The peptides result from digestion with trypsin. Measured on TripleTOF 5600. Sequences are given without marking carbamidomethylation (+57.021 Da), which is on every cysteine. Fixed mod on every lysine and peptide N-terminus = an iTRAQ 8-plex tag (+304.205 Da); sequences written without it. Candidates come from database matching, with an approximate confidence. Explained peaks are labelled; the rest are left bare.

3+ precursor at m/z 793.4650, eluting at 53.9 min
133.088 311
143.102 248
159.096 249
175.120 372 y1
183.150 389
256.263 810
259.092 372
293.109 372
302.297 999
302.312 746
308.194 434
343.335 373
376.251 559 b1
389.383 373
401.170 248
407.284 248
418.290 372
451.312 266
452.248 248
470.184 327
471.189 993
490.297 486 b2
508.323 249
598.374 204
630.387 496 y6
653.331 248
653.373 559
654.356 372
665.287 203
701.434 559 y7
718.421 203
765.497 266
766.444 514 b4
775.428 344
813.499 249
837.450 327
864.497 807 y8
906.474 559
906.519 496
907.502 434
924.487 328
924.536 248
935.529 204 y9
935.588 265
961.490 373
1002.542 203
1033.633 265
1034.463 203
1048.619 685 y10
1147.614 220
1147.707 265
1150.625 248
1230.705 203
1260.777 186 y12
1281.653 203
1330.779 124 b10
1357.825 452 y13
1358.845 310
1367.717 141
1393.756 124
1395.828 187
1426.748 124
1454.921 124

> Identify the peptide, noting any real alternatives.
ANYLASPPLVIAYAIAGTIR
Probability correct: 99%
Competing matches: none close

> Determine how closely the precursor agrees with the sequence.
The calculated m/z equals 793.4632; accordingly, the error equals +2.3 ppm.

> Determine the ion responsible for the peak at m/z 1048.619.
The peak at m/z 1048.619 comes from y10, that is, the last 10 residues (IAYAIAGTIR), charge 1+.

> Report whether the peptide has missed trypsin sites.
There are none.

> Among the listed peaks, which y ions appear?
y1, y6, y7, y8, y9, y10, y12 and y13.